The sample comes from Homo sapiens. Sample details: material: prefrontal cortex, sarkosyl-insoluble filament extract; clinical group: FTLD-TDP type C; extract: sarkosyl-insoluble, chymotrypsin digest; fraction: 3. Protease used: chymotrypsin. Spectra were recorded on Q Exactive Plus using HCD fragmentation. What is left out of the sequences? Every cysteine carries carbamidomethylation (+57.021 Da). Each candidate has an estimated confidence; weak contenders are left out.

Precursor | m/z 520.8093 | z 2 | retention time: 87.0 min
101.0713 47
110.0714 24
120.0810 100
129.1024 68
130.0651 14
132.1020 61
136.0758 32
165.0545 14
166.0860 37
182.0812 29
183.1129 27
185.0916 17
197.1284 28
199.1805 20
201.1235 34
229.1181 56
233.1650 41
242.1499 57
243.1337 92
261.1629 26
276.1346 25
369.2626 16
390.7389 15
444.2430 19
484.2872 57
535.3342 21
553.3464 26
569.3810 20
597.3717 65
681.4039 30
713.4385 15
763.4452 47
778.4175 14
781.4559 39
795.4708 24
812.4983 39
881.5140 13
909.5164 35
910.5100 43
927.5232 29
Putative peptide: LDVRIPSQL
Posterior probability: 99%
Formula: C46H81N13O14
Theoretical neutral mass: 1039.6026 Da
Precursor error: +1.4 ppm
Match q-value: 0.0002
Organism: Homo sapiens
Measured neutral mass: 1039.604 Da
Stretches of unproven order: V3-R4, P6-S7
Ion assignments: {"imm(Q)": 101.0713, "y1": 132.1020, "internal PS": 185.0916, "a2": 201.1235, "b2": 229.1181, "y2-H2O": 242.1499, "y2-NH3": 243.1337, "internal VRI": 369.2626, "y4": 444.2430, "b4": 484.2872, "b5": 597.3717, "b7-H2O": 763.4452, "b7": 781.4559, "y7-NH3": 795.4708, "y7": 812.4983, "a8": 881.5140, "b8": 909.5164, "y8": 927.5232}